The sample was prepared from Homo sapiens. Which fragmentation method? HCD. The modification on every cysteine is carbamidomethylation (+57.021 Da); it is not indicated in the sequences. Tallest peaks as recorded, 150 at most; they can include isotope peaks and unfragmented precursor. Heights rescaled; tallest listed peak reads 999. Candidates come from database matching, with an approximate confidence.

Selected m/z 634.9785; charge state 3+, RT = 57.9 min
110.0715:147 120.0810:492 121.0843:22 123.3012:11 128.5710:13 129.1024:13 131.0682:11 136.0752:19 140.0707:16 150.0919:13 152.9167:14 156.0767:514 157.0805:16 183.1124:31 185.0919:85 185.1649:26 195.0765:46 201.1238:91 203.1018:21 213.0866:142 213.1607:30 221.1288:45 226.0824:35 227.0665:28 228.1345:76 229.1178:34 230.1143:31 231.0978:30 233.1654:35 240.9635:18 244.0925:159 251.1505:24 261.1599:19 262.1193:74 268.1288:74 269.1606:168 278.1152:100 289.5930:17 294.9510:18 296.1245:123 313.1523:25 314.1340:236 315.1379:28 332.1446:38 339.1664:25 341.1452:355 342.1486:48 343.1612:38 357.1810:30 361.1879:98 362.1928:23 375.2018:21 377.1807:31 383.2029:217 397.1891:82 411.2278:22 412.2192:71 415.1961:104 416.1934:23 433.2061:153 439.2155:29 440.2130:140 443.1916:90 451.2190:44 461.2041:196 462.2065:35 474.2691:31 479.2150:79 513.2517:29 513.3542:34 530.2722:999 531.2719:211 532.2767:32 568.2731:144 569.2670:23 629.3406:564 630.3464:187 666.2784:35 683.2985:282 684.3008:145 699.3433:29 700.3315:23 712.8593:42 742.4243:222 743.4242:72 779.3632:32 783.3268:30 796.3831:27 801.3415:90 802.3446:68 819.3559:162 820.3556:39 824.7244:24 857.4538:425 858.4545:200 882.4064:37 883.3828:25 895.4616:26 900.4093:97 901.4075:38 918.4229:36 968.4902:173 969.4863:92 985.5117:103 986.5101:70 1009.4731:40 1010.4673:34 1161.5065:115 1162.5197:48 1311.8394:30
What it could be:
* ETTFPDQVQDLVFNLH | 0.99
Mods: none; Formula: C86H127N21O28; Theoretical neutral mass: 1901.9159 Da; Protein: Dedicator of cytokinesis protein 7 (DOCK7, Q96N67); Organism: Homo sapiens; Residues whose order the peaks leave open: E1-T2, P5-Q7
Peak identities:
m/z 156.0767: y1
m/z 269.1606: y2
m/z 383.2029: y3
m/z 530.2722: y4
m/z 629.3406: y5
m/z 742.4243: y6
m/z 857.4538: y7
m/z 985.5117: y8
m/z 712.8593: y12^2
m/z 231.0978: b2
m/z 332.1446: b3
m/z 479.2150: b4
m/z 819.3559: b7
m/z 918.4229: b8
m/z 1161.5065: b10
m/z 251.1505: y2-18
m/z 968.4902: y8-17
m/z 213.0866: b2-18
m/z 314.1340: b3-18
m/z 461.2041: b4-18
m/z 801.3415: b7-18
m/z 900.4093: b8-18
m/z 203.1018: a2
m/z 451.2190: a4
m/z 185.1649: int(LV-28)
m/z 201.1238: int(DL-28)
m/z 213.1607: int(LV)
m/z 228.1345: int(QV)
m/z 229.1178: int(DL)
m/z 244.0925: int(DQ)
m/z 262.1193: int(FN)
m/z 341.1452: int(PDQ)
m/z 343.1612: int(DQV)
m/z 361.1879: int(VFN)
m/z 375.2018: int(FNL)
m/z 440.2130: int(PDQV)
m/z 474.2691: int(LVFN)
m/z 568.2731: int(PDQVQ)
m/z 683.2985: int(PDQVQD)
m/z 110.0715: imm H
m/z 120.0810: imm F
m/z 121.0843: imm F isotope
m/z 157.0805: y1 isotope
m/z 315.1379: b3-18 isotope
m/z 342.1486: int(PDQ) isotope
m/z 362.1928: int(VFN) isotope
m/z 462.2065: b4-18 isotope
m/z 531.2719: y4 isotope
m/z 532.2767: y4 2nd isotope
m/z 630.3464: y5 isotope
m/z 684.3008: int(PDQVQD) isotope
m/z 743.4242: y6 isotope
m/z 802.3446: b7-18 isotope
m/z 820.3556: b7 isotope
m/z 858.4545: y7 isotope
m/z 901.4075: b8-18 isotope
m/z 969.4863: y8-17 isotope
m/z 986.5101: y8 isotope
m/z 1162.5197: b10 isotope